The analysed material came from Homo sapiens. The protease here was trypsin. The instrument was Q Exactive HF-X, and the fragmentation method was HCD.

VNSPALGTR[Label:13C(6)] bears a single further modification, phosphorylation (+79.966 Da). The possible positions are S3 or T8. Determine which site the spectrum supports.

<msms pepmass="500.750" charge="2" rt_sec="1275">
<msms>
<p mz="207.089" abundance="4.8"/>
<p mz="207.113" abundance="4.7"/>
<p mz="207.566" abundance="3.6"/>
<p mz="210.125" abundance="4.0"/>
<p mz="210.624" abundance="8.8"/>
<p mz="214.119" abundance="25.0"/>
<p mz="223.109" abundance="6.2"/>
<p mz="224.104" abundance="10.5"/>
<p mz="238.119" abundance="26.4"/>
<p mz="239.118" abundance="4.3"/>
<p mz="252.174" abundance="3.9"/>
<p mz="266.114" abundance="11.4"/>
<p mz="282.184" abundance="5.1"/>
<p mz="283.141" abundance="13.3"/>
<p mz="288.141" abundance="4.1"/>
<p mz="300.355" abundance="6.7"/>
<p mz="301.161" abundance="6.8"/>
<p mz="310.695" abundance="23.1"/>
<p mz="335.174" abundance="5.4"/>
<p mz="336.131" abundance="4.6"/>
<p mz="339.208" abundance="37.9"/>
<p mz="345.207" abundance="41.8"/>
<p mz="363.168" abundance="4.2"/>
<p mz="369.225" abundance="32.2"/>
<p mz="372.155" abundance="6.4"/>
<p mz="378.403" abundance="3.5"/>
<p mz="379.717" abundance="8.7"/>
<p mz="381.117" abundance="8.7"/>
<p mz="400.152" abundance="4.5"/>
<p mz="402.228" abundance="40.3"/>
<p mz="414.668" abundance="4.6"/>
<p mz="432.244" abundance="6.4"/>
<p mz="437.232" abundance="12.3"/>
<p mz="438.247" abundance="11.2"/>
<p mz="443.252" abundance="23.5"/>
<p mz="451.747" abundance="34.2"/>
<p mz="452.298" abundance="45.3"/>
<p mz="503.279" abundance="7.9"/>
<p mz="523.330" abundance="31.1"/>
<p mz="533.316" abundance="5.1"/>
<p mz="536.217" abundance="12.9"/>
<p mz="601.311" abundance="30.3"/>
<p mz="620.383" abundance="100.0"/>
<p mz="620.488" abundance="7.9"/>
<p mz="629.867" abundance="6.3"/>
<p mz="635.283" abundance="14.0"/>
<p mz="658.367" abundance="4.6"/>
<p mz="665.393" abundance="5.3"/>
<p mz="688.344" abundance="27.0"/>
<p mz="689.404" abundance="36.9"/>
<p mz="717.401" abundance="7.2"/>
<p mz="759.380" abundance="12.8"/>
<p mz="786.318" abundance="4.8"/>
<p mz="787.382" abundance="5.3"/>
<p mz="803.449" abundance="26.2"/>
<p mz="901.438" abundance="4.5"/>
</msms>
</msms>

y3 at 339.208, y5 at 523.330 and y6 at 620.383 will fit S3 but will not fit T8. The peptide is VNS[Phospho]PALGTR[Label:13C(6)]; the site is S3.

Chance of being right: 0.99
Annotation: 282.184 y2 +TR[Label:13C(6)]; 339.208 y3 +G; 523.330 y5 +AL; 620.383 y6 +P; 310.695 y6++; 787.382 y7 +S[Phospho]; 214.119 b2 +VN; 381.117 b3 +S[Phospho]; 689.404 y7-H3PO4; 345.207 y7-H3PO4++; 803.449 y8-H3PO4; 402.228 y8-H3PO4++; 283.141 b3-H3PO4